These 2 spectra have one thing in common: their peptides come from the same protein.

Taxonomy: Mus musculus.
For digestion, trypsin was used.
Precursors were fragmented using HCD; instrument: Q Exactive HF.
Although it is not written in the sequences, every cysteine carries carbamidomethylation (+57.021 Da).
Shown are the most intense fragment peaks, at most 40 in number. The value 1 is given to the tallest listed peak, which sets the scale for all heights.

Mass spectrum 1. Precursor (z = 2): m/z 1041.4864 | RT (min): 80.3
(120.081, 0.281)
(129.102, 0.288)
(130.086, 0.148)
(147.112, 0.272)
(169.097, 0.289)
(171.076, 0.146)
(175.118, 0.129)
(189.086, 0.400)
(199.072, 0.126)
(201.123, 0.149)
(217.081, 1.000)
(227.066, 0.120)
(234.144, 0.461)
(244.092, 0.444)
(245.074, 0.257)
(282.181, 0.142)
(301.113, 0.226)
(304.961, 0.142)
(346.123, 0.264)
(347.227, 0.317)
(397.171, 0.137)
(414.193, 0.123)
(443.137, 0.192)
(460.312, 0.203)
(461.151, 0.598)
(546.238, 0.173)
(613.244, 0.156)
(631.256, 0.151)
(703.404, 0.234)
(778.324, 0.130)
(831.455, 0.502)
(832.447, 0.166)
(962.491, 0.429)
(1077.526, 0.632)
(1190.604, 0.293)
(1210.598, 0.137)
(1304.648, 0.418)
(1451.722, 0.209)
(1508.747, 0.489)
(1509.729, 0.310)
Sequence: SEEDLGFNLDMGANELLSK
Match confidence: 99%
Next best: -
What each peak is: 120.08 = F immonium, 129.10 = y1-H2O, 130.09 = y1-NH3, 147.11 = y1, 189.09 = a2, 199.07 = b2-H2O, 201.12 = internal LS, 217.08 = b2, 227.07 = internal ED-H2O, 234.14 = y2, 244.09 = internal NE, 245.07 = internal ED, 346.12 = b3, 347.23 = y3, 443.14 = b4-H2O, 460.31 = y4, 461.15 = b4, 613.24 = b6-H2O, 631.26 = b6, 778.32 = b7, 831.46 = y8, 962.49 = y9, 1077.53 = y10, 1190.60 = y11, 1304.65 = y12, 1451.72 = y13, 1508.75 = y14

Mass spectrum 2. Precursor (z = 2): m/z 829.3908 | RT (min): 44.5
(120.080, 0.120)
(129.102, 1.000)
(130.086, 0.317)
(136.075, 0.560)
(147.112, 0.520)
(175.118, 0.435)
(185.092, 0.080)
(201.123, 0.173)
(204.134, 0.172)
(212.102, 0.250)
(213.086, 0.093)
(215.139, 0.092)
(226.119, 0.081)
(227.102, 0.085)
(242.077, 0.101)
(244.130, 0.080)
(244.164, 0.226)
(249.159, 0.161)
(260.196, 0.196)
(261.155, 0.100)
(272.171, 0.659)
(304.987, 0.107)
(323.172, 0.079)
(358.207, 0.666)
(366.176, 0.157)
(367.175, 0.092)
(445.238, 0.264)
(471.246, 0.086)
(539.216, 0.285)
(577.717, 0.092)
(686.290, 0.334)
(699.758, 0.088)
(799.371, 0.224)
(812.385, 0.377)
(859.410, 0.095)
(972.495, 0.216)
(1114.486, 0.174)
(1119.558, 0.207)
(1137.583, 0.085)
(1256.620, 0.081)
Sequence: DGSAAHFLGEEVSPNK
Match confidence: 99%
Next best: -
What each peak is: 120.08 = F immonium, 129.10 = y1-H2O, 130.09 = y1-NH3, 147.11 = y1, 185.09 = internal SP, 212.10 = internal PN, 242.08 = b3-H2O, 244.13 = y2-NH3, 261.16 = y2, 358.21 = y3, 445.24 = y4, 539.22 = b6, 686.29 = b7, 799.37 = b8, 859.41 = y8, 972.50 = y9, 1114.49 = b11, 1119.56 = y10, 1256.62 = y11

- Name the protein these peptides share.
  LEK1 (Cenpf, Q155P7).